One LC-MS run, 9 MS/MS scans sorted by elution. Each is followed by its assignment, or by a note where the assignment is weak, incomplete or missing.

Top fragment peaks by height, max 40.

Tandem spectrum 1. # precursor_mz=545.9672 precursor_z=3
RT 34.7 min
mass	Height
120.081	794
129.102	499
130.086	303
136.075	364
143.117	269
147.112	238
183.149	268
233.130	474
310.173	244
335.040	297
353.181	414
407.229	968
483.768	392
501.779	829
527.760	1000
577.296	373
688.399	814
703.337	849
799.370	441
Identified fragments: {"147.112": "y1", "310.173": "y2", "407.229": "y3", "688.399": "y6", "577.296": "b4", "353.181": "b5++", "129.102": "y1-H2O", "130.086": "y1-NH3", "136.075": "imm. Y"}
Putative peptide: RPWHQLEPLAPYK via the M+1 peak
Posterior probability: 99%
Elemental formula: C78H115N21O18
Protein's organism: Saccharomyces cerevisiae
Stretches of unproven order: R1-H4, L6-E7, P8-A10

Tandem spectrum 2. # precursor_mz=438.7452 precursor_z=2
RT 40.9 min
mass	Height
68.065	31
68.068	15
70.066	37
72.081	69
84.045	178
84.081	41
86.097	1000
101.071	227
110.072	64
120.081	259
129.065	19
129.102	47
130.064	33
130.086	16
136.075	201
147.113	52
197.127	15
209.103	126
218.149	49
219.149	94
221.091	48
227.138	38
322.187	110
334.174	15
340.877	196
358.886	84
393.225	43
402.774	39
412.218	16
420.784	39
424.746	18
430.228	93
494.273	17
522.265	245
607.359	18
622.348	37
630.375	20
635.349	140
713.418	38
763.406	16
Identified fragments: {"147.113": "y1", "218.149": "y2", "430.228": "y4", "713.418": "y7", "221.091": "b2", "334.174": "b3", "129.102": "y1-H2O", "130.086": "y1-NH3", "412.218": "y4-H2O", "70.066": "imm. P", "84.081": "imm. K-NH3", "86.097": "imm. L/I", "136.075": "imm. Y"}
Putative peptide: YGLLPN[+0.9840]AK
Posterior probability: 90%
Elemental formula: C41H65N9O12
Protein's organism: Saccharomyces cerevisiae
Stretches of unproven order: P5-N6

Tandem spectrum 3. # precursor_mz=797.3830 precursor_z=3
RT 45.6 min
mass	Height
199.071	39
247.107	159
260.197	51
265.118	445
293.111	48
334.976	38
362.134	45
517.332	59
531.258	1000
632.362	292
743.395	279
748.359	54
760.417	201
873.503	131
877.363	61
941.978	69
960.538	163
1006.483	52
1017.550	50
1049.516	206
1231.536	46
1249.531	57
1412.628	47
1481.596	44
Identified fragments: {"260.197": "y2", "517.332": "y5", "632.362": "y6", "760.417": "y7", "873.503": "y8", "960.538": "y9", "1049.516": "y19++", "293.111": "b2", "743.395": "y7-NH3", "362.134": "b3-H2O", "877.363": "b7-H2O", "1249.531": "b11-H2O", "265.118": "a2"}
Putative peptide: EYSETERPSTSYSLQN[+0.9840]GSILK
Posterior probability: 90%
Elemental formula: C102H160N26O40
Protein's organism: Saccharomyces cerevisiae
Stretches of unproven order: E1-Y2, S3-Y12, G17-I19, L20-K21

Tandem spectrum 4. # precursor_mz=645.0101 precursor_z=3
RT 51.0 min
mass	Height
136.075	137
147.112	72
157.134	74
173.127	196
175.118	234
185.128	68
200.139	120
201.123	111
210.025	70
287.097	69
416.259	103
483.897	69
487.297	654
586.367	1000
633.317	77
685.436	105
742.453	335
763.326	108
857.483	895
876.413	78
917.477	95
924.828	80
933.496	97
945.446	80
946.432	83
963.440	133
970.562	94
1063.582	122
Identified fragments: {"175.118": "y1", "416.259": "y3", "487.297": "y4", "586.367": "y5", "685.436": "y6", "742.453": "y7", "857.483": "y8", "970.562": "y9", "763.326": "b6", "876.413": "b7", "963.440": "b8", "157.134": "internal AL-CO", "173.127": "internal LS-CO", "185.128": "internal AL", "201.123": "internal LS"}
Putative peptide: FKENEDLSLN[+0.9840]GVVALQR
Posterior probability: 90%
Elemental formula: C84H137N23O29
Protein's organism: Saccharomyces cerevisiae
Stretches of unproven order: F1-D6, L15-Q16

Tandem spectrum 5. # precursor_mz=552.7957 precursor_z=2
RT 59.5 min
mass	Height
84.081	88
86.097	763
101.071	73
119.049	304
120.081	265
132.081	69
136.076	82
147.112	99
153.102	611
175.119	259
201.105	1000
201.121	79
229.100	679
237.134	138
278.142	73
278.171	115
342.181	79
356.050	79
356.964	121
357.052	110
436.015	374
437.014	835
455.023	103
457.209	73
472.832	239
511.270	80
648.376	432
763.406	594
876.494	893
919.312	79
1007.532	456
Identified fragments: {"175.119": "y1", "648.376": "y5", "763.406": "y6", "876.494": "y7", "1007.532": "y8", "229.100": "b2", "342.181": "b3", "457.209": "b4", "201.105": "a2", "86.097": "imm. L/I", "120.081": "imm. F"}
Putative peptide: PMLDFNVIR
Posterior probability: 99%
Elemental formula: C50H81N13O13S
Protein's organism: Saccharomyces cerevisiae
Stretches of unproven order: F5-I8

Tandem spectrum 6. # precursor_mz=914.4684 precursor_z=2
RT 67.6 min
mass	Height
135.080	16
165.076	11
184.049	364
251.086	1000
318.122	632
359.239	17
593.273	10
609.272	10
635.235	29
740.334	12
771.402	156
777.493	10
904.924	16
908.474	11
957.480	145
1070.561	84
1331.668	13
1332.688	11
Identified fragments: {"359.239": "y3", "771.402": "y7", "957.480": "y8", "1070.561": "y9", "1331.668": "y11", "593.273": "b7-NH3", "740.334": "b8-NH3"}
Putative peptide: GAVGPNNFIWPAEDALR via the M+1 peak
Posterior probability: 90%
Elemental formula: C83H123N23O24
Protein's organism: Saccharomyces cerevisiae
Stretches of unproven order: G1-N6, N7-F8, P11-D14, A15-R17

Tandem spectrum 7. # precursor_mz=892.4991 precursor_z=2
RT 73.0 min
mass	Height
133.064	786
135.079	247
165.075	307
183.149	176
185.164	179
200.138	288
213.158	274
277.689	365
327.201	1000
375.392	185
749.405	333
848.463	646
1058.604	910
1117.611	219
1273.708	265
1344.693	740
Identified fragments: {"749.405": "y7", "848.463": "y8", "1058.604": "y10", "1344.693": "y13", "213.158": "b2", "327.201": "b3", "185.164": "a2"}
Putative peptide: VLNLN[+0.9840]GNPLVSIVESSK
Posterior probability: 80%
Could also be: VLNLNGN[+0.9840]PLVSIVESSK (prob. 10%)
Protein's organism: Saccharomyces cerevisiae

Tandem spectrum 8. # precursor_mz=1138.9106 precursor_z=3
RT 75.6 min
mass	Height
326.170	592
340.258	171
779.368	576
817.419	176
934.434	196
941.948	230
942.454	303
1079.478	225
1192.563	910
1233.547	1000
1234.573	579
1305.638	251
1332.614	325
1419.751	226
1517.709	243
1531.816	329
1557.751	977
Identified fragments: {"934.434": "y8", "1233.547": "y11", "1332.614": "y12", "1557.751": "y14", "779.368": "y14++", "941.948": "y17++", "340.258": "b3", "1531.816": "b12", "326.170": "internal PLD", "942.454": "y17++ 13C"}
Putative peptide: LIIPYDKPWYEIPLDPQVGQNDDVEELSK via the M+1 peak
Posterior probability: 60%

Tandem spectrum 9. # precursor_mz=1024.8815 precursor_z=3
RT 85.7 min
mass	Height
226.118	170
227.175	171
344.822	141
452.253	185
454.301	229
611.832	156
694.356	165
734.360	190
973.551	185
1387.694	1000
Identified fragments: {"734.360": "y7", "1387.694": "y13", "694.356": "y13++", "227.175": "b2", "454.301": "b4", "973.551": "b8", "226.118": "internal PQ"}
Putative peptide: LLVQVSWFPVTATELPQSDLITNSGDLK via the M+1 peak
Posterior probability: 60%

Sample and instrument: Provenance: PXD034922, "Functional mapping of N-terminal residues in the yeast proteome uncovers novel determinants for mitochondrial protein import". The biological source of the sample is Saccharomyces cerevisiae. The study tests whether N-terminal acetyltransferases NatA, NatB and NatC bind translating ribosomes that make specific sets of proteins, especially mitochondrial precursors for NatC. Protein A-tagged catalytic subunits (Ard1p, Nat3p, Mak3p) were immunoprecipitated by selective translating ribosome affinity purification, with an untagged strain as control. Co-purified proteins were identified by label-free LC-MS/MS in two independent experiments. IgG affinity purification of protein A-tagged NAT subunits with ribosomes; overnight trypsin digestion; nanoLC C18 50 cm column, 98 min gradient; Q Exactive Plus, positive mode, Top20 data-dependent HCD. The sample: strain: BY4741; material: cells; genotype: NAT3-protein A tagged; treatment: bait Nat3p (NatB); extract: IgG affinity purification of translating ribosomes (sel-TRAP). Proteolytic enzyme: trypsin. The fragments were produced by HCD.